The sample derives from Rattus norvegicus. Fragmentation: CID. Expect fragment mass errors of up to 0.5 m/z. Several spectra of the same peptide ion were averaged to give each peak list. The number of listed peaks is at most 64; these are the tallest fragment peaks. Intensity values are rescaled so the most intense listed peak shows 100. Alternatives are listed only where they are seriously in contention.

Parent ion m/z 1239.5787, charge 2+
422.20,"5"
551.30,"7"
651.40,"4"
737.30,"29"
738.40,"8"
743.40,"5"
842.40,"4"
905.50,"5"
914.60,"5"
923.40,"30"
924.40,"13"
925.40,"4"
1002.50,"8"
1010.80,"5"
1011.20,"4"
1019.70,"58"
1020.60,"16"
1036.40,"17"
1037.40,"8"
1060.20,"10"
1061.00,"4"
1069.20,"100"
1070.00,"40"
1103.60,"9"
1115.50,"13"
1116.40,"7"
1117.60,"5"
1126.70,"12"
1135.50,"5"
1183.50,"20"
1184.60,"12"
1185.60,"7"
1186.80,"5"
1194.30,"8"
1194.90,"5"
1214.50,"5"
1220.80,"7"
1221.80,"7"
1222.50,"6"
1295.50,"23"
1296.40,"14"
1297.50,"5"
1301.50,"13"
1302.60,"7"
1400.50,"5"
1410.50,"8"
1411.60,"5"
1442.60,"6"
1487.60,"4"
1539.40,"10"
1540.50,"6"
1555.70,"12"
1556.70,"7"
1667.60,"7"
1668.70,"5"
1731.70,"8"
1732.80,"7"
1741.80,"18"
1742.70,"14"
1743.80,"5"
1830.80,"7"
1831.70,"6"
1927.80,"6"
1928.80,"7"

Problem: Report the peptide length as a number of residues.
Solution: 19 residues in total.

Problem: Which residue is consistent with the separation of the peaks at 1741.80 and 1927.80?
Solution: Here the gap is 186.00, a match for tryptophan (W) with its residue mass of 186.08.

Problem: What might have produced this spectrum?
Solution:
1) ILDVPLC[+57.0215]KEDC[+57.0215]VLWWEDC[+57.0215]K	99%

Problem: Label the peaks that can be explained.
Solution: {"y3": 422.20, "y4": 551.30, "y5": 737.30, "y6": 923.40, "y7": 1036.40, "y8": 1135.50, "y9": 1295.50, "y10": 1410.50, "y11": 1539.40, "y12": 1667.60, "y15^2": 1019.70, "y16^2": 1069.20, "y17^2": 1126.70, "b6": 651.40, "b10": 1183.50, "b12": 1442.60, "b13": 1555.70, "b14": 1741.80, "b15": 1927.80, "y16-18^2": 1060.20, "y5 13C": 738.40, "y6 13C": 924.40, "y7 13C": 1037.40, "b10 13C": 1184.60, "y9 13C": 1296.40, "y10 13C": 1411.60, "y11 13C": 1540.50, "b13 13C": 1556.70, "y12 13C": 1668.70, "b14 13C": 1742.70, "b15 13C": 1928.80}